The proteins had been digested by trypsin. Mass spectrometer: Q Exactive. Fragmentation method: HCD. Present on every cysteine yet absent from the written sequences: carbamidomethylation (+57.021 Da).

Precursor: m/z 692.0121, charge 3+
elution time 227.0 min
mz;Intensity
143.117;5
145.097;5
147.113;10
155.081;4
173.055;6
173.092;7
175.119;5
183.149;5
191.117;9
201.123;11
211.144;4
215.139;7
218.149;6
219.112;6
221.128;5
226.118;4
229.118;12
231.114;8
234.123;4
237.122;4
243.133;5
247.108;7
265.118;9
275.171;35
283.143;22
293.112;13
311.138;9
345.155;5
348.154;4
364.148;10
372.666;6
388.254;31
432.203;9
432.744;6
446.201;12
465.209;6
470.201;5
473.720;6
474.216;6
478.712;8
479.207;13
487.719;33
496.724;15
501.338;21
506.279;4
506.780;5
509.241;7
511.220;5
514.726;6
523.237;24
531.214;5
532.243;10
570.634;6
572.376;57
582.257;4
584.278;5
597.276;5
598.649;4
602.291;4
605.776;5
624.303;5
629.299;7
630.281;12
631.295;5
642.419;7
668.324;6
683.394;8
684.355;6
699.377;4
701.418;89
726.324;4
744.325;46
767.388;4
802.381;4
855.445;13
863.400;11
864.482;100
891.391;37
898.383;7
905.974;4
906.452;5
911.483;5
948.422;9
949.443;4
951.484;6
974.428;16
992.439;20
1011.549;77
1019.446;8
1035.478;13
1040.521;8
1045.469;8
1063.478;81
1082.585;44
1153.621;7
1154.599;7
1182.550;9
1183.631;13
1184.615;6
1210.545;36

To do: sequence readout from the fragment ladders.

The precursor's neutral mass is 2073.014 Da, given m/z 692.0121 and charge 3+.

y ladder as read from the C-terminus, with water plus a proton (19.018) as the base:
y1 147.113: +128.095 = K
y2 218.149: +71.036 = A
y3 275.171: +57.022 = G
y4 388.254: +113.083 = L/I
y5 501.338: +113.084 = L/I
y6 572.376: +71.038 = A
y7 701.418: +129.042 = E
y8 864.482: +163.064 = Y
y9 1011.549: +147.067 = F
y10 1082.585: +71.036 = A
y11 1183.631: +101.046 = T
How far from the last y ion to MH+? 890.39 = a stretch of undetermined residues

b series from the N-terminal end, starting value H+ (1.007):
b2 173.055: +172.048 = a gap that may be D + G (this step gives no order)
b? 531.214: +358.159 = a stretch of undetermined residues
b? 630.281: +99.067 = V
b? 744.325: +114.044 = N
b? 891.391: +147.066 = F
b? 992.439: +101.048 = T
b? 1063.478: +71.039 = A
b? 1210.545: +147.067 = F

These singly charged ions give only part of the sequence: <gap 172.048><gap 358.159>VNFTAFYEALLGAK. I and L are not distinguished.

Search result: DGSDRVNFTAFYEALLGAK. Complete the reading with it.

The gap of 172.048 is DG, calculated 172.048.
The gap of 358.159 is SDR, calculated 358.160.
Peptide mass: 2073.017 Da (calculated).

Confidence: 99%
Peak annotations:
147.113,y1
218.149,y2
275.171,y3
388.254,y4
501.338,y5
572.376,y6
701.418,y7
864.482,y8
432.744,y8++
1011.549,y9
506.279,y9++
1082.585,y10
1183.631,y11
951.484,y17++
173.055,b2
531.214,b5
630.281,b6
744.325,b7
372.666,b7++
891.391,b8
446.201,b8++
992.439,b9
496.724,b9++
1063.478,b10
532.243,b10++
1210.545,b11
605.776,b11++
201.123,y2-NH3
974.428,b9-H2O
487.719,b9-H2O++
1045.469,b10-H2O
523.237,b10-H2O++
602.291,a6
863.400,a8
1035.478,a10
1182.550,a11
145.097,internal TA-CO
155.081,internal TA-H2O
173.092,internal TA
191.117,internal AF-CO
219.112,internal AF
265.118,internal YE-CO
283.143,internal FY-CO
293.112,internal YE
311.138,internal FY
364.148,internal YEA
511.220,internal AFYE
506.780,y9++ M+1